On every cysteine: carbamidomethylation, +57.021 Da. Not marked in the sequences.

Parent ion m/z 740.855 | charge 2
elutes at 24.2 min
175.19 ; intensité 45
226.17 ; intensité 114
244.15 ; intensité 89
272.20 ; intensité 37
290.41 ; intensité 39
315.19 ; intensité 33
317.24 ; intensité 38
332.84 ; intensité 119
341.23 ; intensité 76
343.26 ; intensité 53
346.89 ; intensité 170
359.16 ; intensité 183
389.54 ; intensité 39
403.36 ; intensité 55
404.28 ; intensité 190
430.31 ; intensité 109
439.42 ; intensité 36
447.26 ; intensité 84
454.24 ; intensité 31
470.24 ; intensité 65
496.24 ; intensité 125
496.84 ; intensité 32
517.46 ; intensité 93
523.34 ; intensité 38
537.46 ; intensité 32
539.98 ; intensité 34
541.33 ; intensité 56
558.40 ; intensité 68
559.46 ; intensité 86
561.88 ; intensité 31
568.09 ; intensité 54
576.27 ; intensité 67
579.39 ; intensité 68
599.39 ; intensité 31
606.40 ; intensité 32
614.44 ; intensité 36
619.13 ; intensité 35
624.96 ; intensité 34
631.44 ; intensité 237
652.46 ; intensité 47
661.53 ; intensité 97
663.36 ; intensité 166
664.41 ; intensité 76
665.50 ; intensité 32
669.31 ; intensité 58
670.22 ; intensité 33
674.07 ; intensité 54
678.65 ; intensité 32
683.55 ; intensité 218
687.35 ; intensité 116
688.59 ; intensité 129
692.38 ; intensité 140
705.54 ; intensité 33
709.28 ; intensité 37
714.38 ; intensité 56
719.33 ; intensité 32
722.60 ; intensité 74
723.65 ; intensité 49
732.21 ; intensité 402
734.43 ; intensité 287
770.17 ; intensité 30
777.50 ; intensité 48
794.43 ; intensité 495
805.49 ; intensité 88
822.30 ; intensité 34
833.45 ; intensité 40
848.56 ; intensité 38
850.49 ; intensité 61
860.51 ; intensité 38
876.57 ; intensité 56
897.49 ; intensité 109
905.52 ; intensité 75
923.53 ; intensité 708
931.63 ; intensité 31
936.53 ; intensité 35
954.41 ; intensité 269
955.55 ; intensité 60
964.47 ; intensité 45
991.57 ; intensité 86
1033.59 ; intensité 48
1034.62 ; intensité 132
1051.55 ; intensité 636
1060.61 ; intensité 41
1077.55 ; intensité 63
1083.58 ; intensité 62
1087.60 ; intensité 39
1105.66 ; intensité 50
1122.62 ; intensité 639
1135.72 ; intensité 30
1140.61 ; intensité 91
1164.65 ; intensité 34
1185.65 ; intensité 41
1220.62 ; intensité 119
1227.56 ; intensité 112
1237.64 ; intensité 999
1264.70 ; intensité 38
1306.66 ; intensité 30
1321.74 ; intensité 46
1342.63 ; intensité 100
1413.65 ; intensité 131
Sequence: DKDAQEYNISAAR
Estimated confidence: 99%
Elemental formula: C61H97N19O24
Calculated mass: 1479.6954 Da
Intensity explained: 59%
Cleavages seen: 11 of 12
Observed mass: 1479.695 Da
Order taken from the database: none
Peak labels:
175.19 → y1
226.17 → b2-H2O
244.15 → b2
317.24 → y3
341.23 → b3-H2O
359.16 → b3
404.28 → y4
430.31 → b4
517.46 → y5
541.33 → b5-NH3
558.40 → b5
561.88 → y10²⁺
614.44 → y6-NH3
631.44 → y6
669.31 → b6-H2O
670.22 → b6-H2O iso1
683.55 → y12²⁺
687.35 → b6
732.21 → prec-H2O²⁺
777.50 → y7-NH3
794.43 → y7
833.45 → b7-NH3
850.49 → b7
905.52 → y8-H2O
923.53 → y8
964.47 → b8
1033.59 → y9-H2O
1034.62 → y9-NH3
1051.55 → y9
1077.55 → b9
1105.66 → y10-NH3
1122.62 → y10
1164.65 → b10
1220.62 → y11-NH3
1237.64 → y11
1306.66 → b12

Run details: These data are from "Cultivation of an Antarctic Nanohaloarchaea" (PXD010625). Conditions of this sample: run type: fraction series; organism: Candidatus Nanohaloarchaeum antarcticus with Halorubrum lacusprofundi (enrichment co-culture); material: cells (whole cell protein extract); extract: SDS-PAGE gel slice, in-gel trypsin digest; fraction: gel slice 52-95 kDa. The protease used was trypsin. Instrument = Orbitrap Fusion Lumos. Fragment m/z values are accurate only to about 0.5.